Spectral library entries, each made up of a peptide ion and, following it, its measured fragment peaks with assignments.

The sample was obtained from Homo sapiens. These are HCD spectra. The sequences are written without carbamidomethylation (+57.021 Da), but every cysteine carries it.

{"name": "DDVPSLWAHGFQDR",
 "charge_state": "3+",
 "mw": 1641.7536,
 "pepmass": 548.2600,
 "peak_mz": [110.072, 157.097, 159.092, 167.082, 173.129, 175.119, 183.149, 185.056, 185.092, 201.124, 203.066, 231.061, 280.166, 298.176, 302.135, 330.130, 380.181, 415.700, 438.551, 456.260, 484.257, 506.914, 508.739, 543.609, 555.293, 565.279, 599.790, 608.797, 612.329, 613.789, 622.295, 648.317, 657.324, 692.352, 759.353, 783.406, 830.390, 1016.470, 1129.552, 1216.584],
 "rel": [0.14, 0.11, 0.17, 0.22, 0.14, 0.28, 0.12, 0.36, 0.29, 0.08, 0.40, 0.74, 0.32, 0.25, 0.10, 0.08, 0.26, 0.09, 0.29, 0.13, 0.10, 0.09, 0.24, 0.11, 0.17, 0.39, 0.07, 0.42, 0.09, 0.08, 0.81, 0.09, 1.00, 0.10, 0.86, 0.08, 0.84, 0.50, 0.09, 0.10],
 "label": ["imm(H)", "internal PS-CO", "imm(W)", "internal PS-H2O", "internal SL-CO", "y1", "", "", "internal PS", "internal SL", "a2", "b2", "internal PSL-H2O", "internal PSL", "a3", "b3", "y6++", "y7++", "y11+++", "", "internal PSLW", "", "y8++", "", "internal PSLWA", "y4", "y10-H2O++", "y10++", "", "", "y5", "y11-H2O++", "y11++", "internal PSLWAH", "y6", "", "y7", "y8", "y9", "y10"]}
ID confidence: 0.99

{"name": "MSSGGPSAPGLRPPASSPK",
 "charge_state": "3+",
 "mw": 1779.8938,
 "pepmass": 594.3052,
 "peak_mz": [129.102, 146.063, 147.112, 184.071, 187.108, 191.085, 201.069, 219.080, 228.134, 234.145, 238.119, 239.095, 244.165, 247.143, 285.009, 286.009, 288.101, 299.062, 327.202, 331.197, 347.229, 355.070, 357.067, 368.185, 439.192, 454.589, 501.255, 515.611, 553.819, 589.339, 632.853, 681.380, 683.372, 709.891, 738.401, 781.917, 807.430, 807.916, 825.433, 1106.631],
 "rel": [0.16, 0.36, 0.11, 0.09, 0.08, 0.49, 0.11, 0.35, 0.54, 0.14, 0.08, 0.16, 0.45, 0.09, 0.25, 0.14, 0.15, 0.18, 0.23, 0.08, 0.15, 0.86, 0.43, 0.09, 0.11, 0.36, 0.10, 0.10, 0.85, 0.24, 0.24, 0.94, 0.19, 0.52, 0.68, 1.00, 0.08, 0.08, 0.86, 0.89],
 "label": ["y1-H2O", "", "y1", "", "", "a2", "b2-H2O", "b2", "", "", "", "", "y2", "", "", "", "b3-H2O", "", "", "y3", "", "", "", "", "", "", "", "", "y11++", "y12++", "y13++", "y14++", "y7", "y15++", "y16++", "y17++", "", "", "y18++", "y11"]}
ID confidence: 0.99